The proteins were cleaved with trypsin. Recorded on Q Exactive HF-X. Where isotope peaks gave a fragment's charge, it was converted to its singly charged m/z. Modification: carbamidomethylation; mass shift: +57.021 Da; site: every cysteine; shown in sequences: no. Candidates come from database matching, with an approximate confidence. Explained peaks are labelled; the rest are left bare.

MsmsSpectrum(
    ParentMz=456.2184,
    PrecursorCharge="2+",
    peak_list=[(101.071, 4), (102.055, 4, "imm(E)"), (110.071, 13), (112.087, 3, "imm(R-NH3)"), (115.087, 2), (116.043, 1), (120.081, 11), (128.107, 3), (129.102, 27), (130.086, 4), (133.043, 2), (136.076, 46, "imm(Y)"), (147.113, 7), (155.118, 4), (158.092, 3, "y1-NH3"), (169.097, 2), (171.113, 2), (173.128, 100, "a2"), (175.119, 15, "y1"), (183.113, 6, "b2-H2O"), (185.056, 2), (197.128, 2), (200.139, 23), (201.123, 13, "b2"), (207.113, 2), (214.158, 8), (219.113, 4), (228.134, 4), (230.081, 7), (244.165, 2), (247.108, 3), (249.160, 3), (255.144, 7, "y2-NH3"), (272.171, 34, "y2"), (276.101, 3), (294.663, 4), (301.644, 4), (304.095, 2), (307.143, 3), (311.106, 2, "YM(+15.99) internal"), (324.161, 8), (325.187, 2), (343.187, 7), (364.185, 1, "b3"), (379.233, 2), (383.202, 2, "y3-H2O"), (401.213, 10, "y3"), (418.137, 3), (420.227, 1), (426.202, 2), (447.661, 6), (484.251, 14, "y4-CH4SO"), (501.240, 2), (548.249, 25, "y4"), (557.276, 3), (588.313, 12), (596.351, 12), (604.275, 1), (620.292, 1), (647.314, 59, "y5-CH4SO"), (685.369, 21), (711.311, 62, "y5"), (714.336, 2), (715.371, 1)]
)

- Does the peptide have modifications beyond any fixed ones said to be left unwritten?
  Yes, the peptide bears oxidation on M4.

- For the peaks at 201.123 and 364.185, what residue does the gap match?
  The residue mass of tyrosine (Y) is 163.063, which matches the gap of 163.062.

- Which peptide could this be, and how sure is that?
  SLYM(+15.99)EPR
Assignment confidence: 99%

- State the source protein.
  Integrin-binding sialoprotein (ibsp.L, B3SXQ6), residues 46 to 52.

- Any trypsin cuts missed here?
  Zero.

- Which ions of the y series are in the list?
  y1, y2, y3, y4 and y5.